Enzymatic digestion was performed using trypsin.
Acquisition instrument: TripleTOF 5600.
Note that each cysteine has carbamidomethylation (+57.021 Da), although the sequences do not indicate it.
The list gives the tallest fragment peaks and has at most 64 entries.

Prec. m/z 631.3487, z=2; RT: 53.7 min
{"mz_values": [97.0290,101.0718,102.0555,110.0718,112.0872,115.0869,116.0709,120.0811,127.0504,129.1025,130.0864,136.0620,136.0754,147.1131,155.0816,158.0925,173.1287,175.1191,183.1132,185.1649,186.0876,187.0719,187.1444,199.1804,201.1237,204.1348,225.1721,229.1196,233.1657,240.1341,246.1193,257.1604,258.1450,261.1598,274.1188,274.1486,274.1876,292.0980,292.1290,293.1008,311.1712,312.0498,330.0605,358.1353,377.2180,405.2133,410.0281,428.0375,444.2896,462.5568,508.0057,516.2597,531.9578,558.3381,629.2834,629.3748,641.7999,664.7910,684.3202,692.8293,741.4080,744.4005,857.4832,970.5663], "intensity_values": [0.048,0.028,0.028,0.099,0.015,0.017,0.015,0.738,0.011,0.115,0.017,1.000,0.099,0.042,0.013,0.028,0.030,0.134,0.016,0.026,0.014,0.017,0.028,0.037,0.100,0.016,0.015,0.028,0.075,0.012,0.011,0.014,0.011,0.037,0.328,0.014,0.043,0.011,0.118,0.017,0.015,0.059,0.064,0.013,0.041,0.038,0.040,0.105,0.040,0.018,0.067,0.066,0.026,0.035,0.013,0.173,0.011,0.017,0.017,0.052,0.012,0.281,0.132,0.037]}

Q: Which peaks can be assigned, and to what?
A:
| m/z | ion |
|---|---|
| 175.1191 | y1 +R |
| 274.1876 | y2 +V |
| 444.2896 | y4 +GI |
| 558.3381 | y5 +N |
| 629.3748 | y6 +A |
| 744.4005 | y7 +D |
| 857.4832 | y8 +I |
| 970.5663 | y9 +L |
| 292.1290 | b3 +GSF |
| 405.2133 | b4 +L |
| 158.0925 | y1-NH3 |
| 257.1604 | y2-NH3 |
| 127.0504 | b2-H2O |
| 274.1188 | b3-H2O |
| 377.2180 | a4 |
| 186.0876 | int. AN |
| 187.0719 | int. DA |
| 201.1237 | int. ID-CO |
| 229.1196 | int. ID |
| 233.1657 | int. FL-CO |
| 261.1598 | int. FL |
| 358.1353 | int. DANG |
| 112.0872 | imm R-NH3 |
| 120.0811 | imm F |

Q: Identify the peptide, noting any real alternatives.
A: GSFLIDANGIVR
Chance of being right: 0.99
Lower-ranked matches: none

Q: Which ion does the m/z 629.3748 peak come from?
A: The ion y6 accounts for m/z 629.3748: the last 6 residues (ANGIVR), charge 1+.

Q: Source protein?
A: Alkyl hydroperoxide reductase protein C22 (H7U16_08805, A0A7X1LMG2), residues 127 to 138 (shared; other genes: 1).